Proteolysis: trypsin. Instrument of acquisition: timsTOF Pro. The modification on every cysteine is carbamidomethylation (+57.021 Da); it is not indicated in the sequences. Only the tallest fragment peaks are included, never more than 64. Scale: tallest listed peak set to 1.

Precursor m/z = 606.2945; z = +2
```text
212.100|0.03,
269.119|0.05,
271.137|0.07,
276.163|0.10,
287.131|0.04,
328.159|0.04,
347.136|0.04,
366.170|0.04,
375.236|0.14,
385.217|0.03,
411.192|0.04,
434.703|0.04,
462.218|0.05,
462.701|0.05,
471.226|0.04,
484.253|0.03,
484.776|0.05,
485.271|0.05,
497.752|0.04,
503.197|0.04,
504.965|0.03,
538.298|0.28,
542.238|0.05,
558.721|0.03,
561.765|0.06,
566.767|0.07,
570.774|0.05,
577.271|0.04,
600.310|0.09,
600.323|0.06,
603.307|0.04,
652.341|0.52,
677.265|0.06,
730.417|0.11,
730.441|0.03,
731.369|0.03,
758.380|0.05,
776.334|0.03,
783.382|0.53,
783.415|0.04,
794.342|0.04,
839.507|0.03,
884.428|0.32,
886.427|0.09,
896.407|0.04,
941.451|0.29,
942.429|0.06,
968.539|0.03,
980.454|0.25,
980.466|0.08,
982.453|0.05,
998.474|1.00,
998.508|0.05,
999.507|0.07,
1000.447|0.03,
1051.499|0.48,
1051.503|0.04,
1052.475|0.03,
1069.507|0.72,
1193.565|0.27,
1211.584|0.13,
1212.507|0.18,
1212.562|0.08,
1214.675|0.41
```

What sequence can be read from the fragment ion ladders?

The precursor's neutral mass is 1210.574 Da, given m/z 606.2945 and charge 2+.

y series | from C-terminus | start H2O + H+ (19.018):
y2 276.163: +257.145 = a gap, perhaps E + K, or R + T
y3 375.236: +99.073 = V
y4 538.298: +163.062 = Y
y5 652.341: +114.043 = N
y6 783.382: +131.041 = M
y7 884.428: +101.046 = T
y8 941.451: +57.023 = G
y9 998.474: +57.023 = G
y10 1069.507: +71.033 = A
Last y ion to whole peptide (MH+): 142.07 = a mass that would fit A + A

The b ladder begins at 1.007 (a proton) and is read from the N-terminus:
b(n) 271.137: +270.130 = a gap, perhaps N + R
b(n) 328.159: +57.022 = G

Reading, N- to C-terminus: (142.07 Da)AGGTMNYV(257.145 Da) (unresolved stretches are given as masses).

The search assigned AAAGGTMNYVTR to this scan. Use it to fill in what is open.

The gap of 142.07 is AA, calculated 142.074.
The gap of 257.145 is TR, calculated 257.149.
The whole peptide comes to 1210.576 Da, against 1210.574 measured.

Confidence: firm, 99%
Ions assigned: b4 271.137 | y2 276.163 | b5 328.159 | internal TMN 347.136 | y3 375.236 | b6-H2O 411.192 | y8-H2O++ 462.218 | y8++ 471.226 | y4 538.298 | b7-H2O 542.238 | y11-H2O++ 561.765 | y11++ 570.774 | y5 652.341 | y6 783.382 | y7 884.428 | y8 941.451 | y9-H2O 980.466 | y9 998.474 | y10-H2O 1051.499 | y10-NH3 1052.475 | y10 1069.507 | parent 1211.584